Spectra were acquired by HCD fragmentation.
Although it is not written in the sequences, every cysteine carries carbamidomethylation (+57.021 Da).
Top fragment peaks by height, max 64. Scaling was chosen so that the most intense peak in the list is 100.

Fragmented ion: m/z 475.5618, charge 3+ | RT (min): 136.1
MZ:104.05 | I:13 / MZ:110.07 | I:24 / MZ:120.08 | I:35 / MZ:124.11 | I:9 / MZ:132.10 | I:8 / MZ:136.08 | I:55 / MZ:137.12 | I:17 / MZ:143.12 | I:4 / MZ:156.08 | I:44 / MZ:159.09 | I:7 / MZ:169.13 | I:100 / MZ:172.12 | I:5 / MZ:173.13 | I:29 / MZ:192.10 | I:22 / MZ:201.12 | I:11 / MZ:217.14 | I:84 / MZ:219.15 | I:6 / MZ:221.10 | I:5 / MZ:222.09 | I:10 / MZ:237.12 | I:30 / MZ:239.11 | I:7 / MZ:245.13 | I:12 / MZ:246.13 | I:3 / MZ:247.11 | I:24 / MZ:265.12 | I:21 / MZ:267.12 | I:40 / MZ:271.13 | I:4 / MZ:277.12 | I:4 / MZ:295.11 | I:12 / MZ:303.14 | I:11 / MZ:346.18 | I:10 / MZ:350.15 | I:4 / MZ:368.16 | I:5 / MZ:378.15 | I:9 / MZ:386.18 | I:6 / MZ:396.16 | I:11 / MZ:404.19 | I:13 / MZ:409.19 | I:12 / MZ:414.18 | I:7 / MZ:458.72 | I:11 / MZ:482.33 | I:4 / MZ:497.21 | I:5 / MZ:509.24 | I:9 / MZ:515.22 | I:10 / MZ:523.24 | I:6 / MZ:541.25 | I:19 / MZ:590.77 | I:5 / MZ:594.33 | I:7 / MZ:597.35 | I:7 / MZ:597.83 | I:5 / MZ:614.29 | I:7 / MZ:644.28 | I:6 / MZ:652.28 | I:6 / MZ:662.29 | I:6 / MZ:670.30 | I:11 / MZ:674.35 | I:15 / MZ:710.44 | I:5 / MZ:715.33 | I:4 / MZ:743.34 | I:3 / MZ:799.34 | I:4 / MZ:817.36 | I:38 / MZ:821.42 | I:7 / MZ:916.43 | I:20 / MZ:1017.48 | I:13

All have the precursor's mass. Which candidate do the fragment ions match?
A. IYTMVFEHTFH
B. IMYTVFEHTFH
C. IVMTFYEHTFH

Candidate B. b and y ions matched to peaks: 11 for A, 14 for B and 6 for C.

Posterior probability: 99%
Annotated peaks: 156.08 y1 +H; 303.14 y2 +F; 404.19 y3 +T; 541.25 y4 +H; 271.13 y4²⁺; 670.30 y5 +E; 817.36 y6 +F; 409.19 y6²⁺; 916.43 y7 +V; 458.72 y7²⁺; 1017.48 y8 +T; 590.77 y9²⁺ +Y; 245.13 b2 +IM; 509.24 b4 +YT; 386.18 y3-H2O; 523.24 y4-H2O; 652.28 y5-H2O; 217.14 a2; 173.13 int TV-CO; 201.12 int TV; 221.10 int HT-H2O; 237.12 int YT-CO; 239.11 int HT; 247.11 int YT-H2O; 265.12 int YT; 267.12 int MY-CO; 277.12 int FE; 295.11 int MY; 378.15 int MYT-H2O; 396.16 int MYT; 414.18 int FEH; 515.22 int FEHT; 104.05 M immonium; 110.07 H immonium; 120.08 F immonium; 136.08 Y immonium